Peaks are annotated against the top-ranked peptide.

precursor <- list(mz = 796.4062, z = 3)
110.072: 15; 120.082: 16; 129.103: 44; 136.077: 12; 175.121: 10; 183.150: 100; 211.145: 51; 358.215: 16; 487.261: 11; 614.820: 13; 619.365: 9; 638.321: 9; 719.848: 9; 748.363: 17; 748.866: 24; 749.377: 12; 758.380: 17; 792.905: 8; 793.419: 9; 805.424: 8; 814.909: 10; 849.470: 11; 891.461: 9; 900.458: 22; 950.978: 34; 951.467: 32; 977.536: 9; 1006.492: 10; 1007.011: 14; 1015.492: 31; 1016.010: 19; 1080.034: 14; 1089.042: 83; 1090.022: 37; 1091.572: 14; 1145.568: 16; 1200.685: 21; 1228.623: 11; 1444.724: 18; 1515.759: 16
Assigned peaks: y1 +R = 175.121 | y5 = 619.365 | y7 +MV = 849.470 | y8 +Q = 977.536 | y9 +N = 1091.572 | y10 +H = 1228.623 | y10++ = 614.820 | y12 +TD = 1444.724 | y13 +A = 1515.759 | y13++ = 758.380 | y14++ +L = 814.909 | y16++ +GN = 900.458 | y17++ +T = 950.978 | y18++ +E = 1015.492 | y19++ +F = 1089.042 | y20++ +I = 1145.568 | b2 +PI = 211.145 | b3 +F = 358.215 | b4 +E = 487.261 | y13-H2O++ = 749.377 | y16-H2O++ = 891.461 | y18-H2O++ = 1006.492 | y19-H2O++ = 1080.034 | a2 = 183.150 | immonium H = 110.072 | immonium F = 120.082
Leading candidate: PIFETGNLATDHNQMVMTVLR
Reliability: very strong
Precursor mass error: +8.1 ppm
Intensity explained: 69%
Neutral mass: 2386.197 Da
Cleavage: one end was not made by the enzyme
Residues whose order the peaks leave open: G6-N7, T10-D11, M15-V16, M17-L20

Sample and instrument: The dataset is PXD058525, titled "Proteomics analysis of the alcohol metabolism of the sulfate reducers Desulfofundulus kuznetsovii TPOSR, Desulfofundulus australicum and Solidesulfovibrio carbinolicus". Recorded for this sample: material: cells; genotype: wild type; treatment: electron donor: ethanol; dose: 20 mM; medium: sulfate basal medium with cobalt and vitamin B12; time: mid-exponential phase. The enzyme used for digestion was trypsin. Mass spectrometer: Orbitrap Exploris 480. Fragmentation method: HCD.